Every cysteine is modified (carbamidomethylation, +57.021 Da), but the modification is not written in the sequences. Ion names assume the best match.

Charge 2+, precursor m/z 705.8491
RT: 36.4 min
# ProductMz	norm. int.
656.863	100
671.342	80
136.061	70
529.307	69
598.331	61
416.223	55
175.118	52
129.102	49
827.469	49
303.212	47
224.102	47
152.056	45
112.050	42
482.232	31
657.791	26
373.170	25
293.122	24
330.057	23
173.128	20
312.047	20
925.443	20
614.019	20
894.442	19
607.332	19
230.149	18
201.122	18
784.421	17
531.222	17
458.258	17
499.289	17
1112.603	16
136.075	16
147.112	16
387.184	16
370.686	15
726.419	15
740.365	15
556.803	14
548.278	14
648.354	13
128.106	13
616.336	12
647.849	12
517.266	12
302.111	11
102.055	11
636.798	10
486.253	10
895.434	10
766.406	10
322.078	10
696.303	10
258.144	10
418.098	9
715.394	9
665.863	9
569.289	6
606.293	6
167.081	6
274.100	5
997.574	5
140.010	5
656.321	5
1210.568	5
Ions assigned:
mz,ion
656.86,prec-98^2
529.31,y4
598.33,y5-98
175.12,y1
827.47,y7-98
303.21,y2
373.17,b4
173.13,a2
925.44,y7
607.33,y11-98^2
230.15,TK internal
201.12,b2
784.42,b8-98
458.26,a5
499.29,y9-98^2
1112.60,y10-98
387.18,TDGI internal
726.42,y6-98
556.80,y10-98^2
548.28,y9^2
102.06,imm(E)
486.25,b5
696.30,y5
258.14,EK internal
715.39,b7
569.29,b6-18
274.10,TDG internal
997.57,y9-98
656.32,y11^2
1210.57,y10
Proposed peptide: VTDGITKS[+79.9663]PEKR
Probability correct: 0.90
Not ruled out: none close
Calculated mass: 1409.6916 Da; Share of listed intensity explained: 47%; Bond coverage: 9 of 11; Protein: Microtubule-associated protein 2 (Map2, P15146); Residues: 1534-1545

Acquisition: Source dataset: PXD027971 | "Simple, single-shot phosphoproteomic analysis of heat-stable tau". Organisms in this study: Macaca mulatta and Rattus norvegicus. Peptides were produced with trypsin as the protease. The data come from Q Exactive.